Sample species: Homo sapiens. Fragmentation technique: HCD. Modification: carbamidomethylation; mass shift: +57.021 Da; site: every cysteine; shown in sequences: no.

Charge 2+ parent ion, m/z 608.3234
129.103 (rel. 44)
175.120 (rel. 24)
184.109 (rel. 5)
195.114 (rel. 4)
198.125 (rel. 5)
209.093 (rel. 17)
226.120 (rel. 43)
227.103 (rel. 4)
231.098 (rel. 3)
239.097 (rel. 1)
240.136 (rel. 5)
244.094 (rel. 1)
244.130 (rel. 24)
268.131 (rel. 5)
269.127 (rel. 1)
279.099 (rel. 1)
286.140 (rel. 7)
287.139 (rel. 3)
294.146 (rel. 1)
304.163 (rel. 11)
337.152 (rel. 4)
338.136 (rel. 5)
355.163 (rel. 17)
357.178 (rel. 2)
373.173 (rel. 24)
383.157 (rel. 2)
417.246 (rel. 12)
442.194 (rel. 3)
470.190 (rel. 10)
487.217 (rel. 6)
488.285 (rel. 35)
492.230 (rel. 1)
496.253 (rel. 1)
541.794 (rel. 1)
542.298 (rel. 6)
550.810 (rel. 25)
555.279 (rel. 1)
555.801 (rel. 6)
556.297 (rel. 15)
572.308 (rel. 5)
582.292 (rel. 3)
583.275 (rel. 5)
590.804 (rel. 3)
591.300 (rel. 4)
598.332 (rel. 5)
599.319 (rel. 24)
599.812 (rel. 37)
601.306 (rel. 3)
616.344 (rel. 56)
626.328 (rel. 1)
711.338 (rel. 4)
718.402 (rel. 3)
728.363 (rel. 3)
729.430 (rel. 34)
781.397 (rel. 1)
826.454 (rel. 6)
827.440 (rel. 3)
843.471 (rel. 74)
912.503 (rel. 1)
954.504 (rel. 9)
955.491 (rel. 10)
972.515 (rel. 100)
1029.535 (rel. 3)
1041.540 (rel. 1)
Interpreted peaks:
  175.120 y1 +R
  304.163 y2 +E
  417.246 y3 +L
  488.285 y4 +A
  616.344 y5 +Q
  729.430 y6 +L
  843.471 y7 +N
  972.515 y8 +E
  550.810 y9²⁺ +K
  244.130 b2 +DK
  373.173 b3 +E
  487.217 b4 +N
  728.363 b6 +LQ
  287.139 y2-NH3
  598.332 y5-H2O
  826.454 y7-NH3
  954.504 y8-H2O
  955.491 y8-NH3
  542.298 y9-NH3²⁺
  226.120 b2-H2O
  227.103 b2-NH3
  355.163 b3-H2O
  470.190 b4-NH3
  582.292 b5-H2O
  583.275 b5-NH3
  711.338 b6-NH3
  599.319 parent-H2O²⁺
  599.812 parent-NH3²⁺
  244.094 EN internal
  357.178 ENL internal
Candidate: DKENLQALER
Confidence: confident
Elemental formula: C50H86N16O19
Error: +5.5 ppm
Share of listed intensity explained: 78%
Cleavages seen: 9 of 9
Source protein: V-type proton ATPase subunit C 2 (ATP6V1C2, Q8NEY4)
Precursor neutral mass: 1214.632 Da
Order not shown by the fragments: none